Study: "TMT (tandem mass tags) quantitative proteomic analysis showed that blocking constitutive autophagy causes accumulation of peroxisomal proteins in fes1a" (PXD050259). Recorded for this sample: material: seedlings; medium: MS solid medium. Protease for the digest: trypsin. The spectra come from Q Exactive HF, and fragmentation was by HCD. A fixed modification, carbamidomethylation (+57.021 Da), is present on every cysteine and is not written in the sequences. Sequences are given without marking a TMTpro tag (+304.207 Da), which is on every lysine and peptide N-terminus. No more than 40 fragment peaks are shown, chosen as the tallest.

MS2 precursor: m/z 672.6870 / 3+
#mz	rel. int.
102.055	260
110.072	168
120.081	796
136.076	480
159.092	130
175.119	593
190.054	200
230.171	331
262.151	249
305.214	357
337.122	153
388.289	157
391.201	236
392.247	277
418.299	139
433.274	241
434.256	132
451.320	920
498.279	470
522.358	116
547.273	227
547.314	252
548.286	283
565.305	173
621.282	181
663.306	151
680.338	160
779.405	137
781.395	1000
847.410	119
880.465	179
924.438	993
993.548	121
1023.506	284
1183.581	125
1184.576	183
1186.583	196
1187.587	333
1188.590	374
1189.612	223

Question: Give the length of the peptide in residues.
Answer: 15 residues long.

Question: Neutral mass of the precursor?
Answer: The value is 2015.039 Da, the product of (m/z − 1.00728) and 3.

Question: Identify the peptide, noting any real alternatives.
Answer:
#1 QNFDDVLVPADHVSR [0.99]

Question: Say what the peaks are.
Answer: 781.395 is y7, 924.438 is b5, 120.081 is immonium F, 175.119 is y1, 498.279 is y4, 305.214 is cleaved tag, 1023.506 is b6, 547.314 is b2, 262.151 is y2, 433.274 is b1, 391.201 is y7(2+), 880.465 is y8, 110.072 is immonium H, 993.548 is y9

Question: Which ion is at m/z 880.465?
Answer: What appears at m/z 880.465 is y8, namely the last 8 residues (VPADHVSR), charge 1+.

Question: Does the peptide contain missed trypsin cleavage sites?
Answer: None were missed.